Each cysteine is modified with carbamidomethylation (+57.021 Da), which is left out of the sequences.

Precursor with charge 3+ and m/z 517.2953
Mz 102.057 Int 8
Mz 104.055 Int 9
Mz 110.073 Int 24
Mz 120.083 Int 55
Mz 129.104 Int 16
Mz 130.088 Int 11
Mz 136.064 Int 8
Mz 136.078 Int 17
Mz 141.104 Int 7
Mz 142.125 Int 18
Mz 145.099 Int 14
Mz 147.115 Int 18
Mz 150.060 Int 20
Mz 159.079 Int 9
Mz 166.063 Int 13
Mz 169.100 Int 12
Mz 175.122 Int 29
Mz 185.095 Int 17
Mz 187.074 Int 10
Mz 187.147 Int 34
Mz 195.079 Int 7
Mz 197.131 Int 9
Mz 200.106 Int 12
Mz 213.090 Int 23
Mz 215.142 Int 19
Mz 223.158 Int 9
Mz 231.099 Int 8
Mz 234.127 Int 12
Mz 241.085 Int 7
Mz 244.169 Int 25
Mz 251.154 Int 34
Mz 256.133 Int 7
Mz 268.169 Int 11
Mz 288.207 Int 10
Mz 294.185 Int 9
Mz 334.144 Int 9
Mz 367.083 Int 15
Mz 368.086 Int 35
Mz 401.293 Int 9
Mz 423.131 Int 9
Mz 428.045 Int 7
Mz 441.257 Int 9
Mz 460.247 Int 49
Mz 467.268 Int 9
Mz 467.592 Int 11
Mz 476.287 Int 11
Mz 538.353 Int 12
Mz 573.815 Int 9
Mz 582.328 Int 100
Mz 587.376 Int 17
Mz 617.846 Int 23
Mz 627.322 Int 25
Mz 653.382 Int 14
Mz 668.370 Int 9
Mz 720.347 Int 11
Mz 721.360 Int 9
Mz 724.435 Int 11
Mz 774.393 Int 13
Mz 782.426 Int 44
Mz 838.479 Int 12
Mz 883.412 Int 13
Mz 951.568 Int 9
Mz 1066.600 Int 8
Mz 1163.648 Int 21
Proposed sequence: ITTAPDLNHWIIR, near certain
Mods: none
Bonds covered: 11 of 12
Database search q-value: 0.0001
Protein: LysR family transcriptional regulator (BTBSAS_50121, A0A1D2LPE4)
Position in protein: 167-179
Protein's organism: Brochothrix thermosphacta
Measured neutral mass: 1548.864 Da
Order taken from the database: I1-T2
Peak annotations:
110.07	imm H
175.12	y1
187.15	a2
197.13	b2-H2O
215.14	b2
288.21	y2
401.29	y3
476.29	y7++
573.82	y9-NH3++
582.33	y9++
587.38	y4
617.85	y10++
668.37	y11++
724.44	y5
838.48	y6
951.57	y7
1066.60	y8
1163.65	y9

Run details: Proteolysis: trypsin. The peptide ions were fragmented by HCD; the mass spectrometer was Q Exactive HF-X.